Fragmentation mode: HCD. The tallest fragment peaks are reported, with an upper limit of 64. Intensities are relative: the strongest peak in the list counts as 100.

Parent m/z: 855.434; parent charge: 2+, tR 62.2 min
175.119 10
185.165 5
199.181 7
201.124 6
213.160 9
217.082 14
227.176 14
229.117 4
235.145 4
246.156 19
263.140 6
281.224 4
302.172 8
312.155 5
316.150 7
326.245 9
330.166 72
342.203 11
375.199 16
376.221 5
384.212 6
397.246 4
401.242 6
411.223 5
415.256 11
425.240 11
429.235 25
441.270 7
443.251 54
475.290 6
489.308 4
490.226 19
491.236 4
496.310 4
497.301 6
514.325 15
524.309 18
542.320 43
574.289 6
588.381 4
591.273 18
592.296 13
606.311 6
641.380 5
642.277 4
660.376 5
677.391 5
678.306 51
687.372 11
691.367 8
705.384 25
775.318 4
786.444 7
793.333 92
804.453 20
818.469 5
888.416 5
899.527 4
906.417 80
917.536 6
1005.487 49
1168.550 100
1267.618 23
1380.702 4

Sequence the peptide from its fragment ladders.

The precursor sits at m/z 855.434 with charge 2+, so the neutral mass is 1708.853 Da.

For the y series, read from the C-terminus and start from water plus a proton (19.018):
y1 175.119: +156.101 = R
y2 246.156: +71.037 = A
y3 375.199: +129.043 = E
y4 490.226: +115.027 = D
y5 591.273: +101.047 = T
y6 678.306: +87.033 = S
y7 793.333: +115.027 = D
y8 906.417: +113.084 = L/I
y9 1005.487: +99.070 = V
y10 1168.550: +163.063 = Y
y11 1267.618: +99.068 = V
y12 1380.702: +113.084 = L/I
Difference between MH+ and the last y ion: 329.16 = a gap that this step does not resolve

b series, N-terminal end first, starting from the mass of a proton (1.007):
b2 217.082: +216.075 = a gap that may be D + T, or E + S (this step gives no order)
b3 330.166: +113.084 = L/I
b4 443.251: +113.085 = L/I
b5 542.320: +99.069 = V
b6 705.384: +163.064 = Y
b7 804.453: +99.069 = V
b8 917.536: +113.083 = L/I

These singly charged ions give only part of the sequence: [216.075 Da]LLVYVLDSTDEAR. L stands for leucine or isoleucine, which have the same mass.

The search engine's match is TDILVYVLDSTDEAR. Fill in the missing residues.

The gap of 216.075 is TD, calculated 216.075.
Peptide mass: 1708.852 Da (calculated).

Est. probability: 0.99
Fragment assignments: 175.119 is y1, 185.165 is internal LV-CO, 199.181 is internal IL-CO, 201.124 is internal DI-CO, 213.160 is internal LV, 217.082 is b2, 227.176 is internal IL, 229.117 is internal DI, 235.145 is internal VY-CO, 246.156 is y2, 263.140 is internal VY, 302.172 is a3, 312.155 is b3-H2O, 316.150 is internal LDS, 326.245 is internal ILV, 330.166 is b3, 342.203 is internal DIL, 375.199 is y3, 376.221 is internal LVY, 415.256 is a4, 425.240 is b4-H2O, 441.270 is internal DILV, 443.251 is b4, 475.290 is internal LVYV, 489.308 is internal ILVY, 490.226 is y4, 514.325 is a5, 524.309 is b5-H2O, 542.320 is b5, 591.273 is y5, 677.391 is a6, 678.306 is y6, 687.372 is b6-H2O, 705.384 is b6, 775.318 is y7-H2O, 786.444 is b7-H2O, 793.333 is y7, 804.453 is b7, 888.416 is y8-H2O, 899.527 is b8-H2O, 906.417 is y8, 917.536 is b8, 1005.487 is y9, 1168.550 is y10, 1267.618 is y11, 1380.702 is y12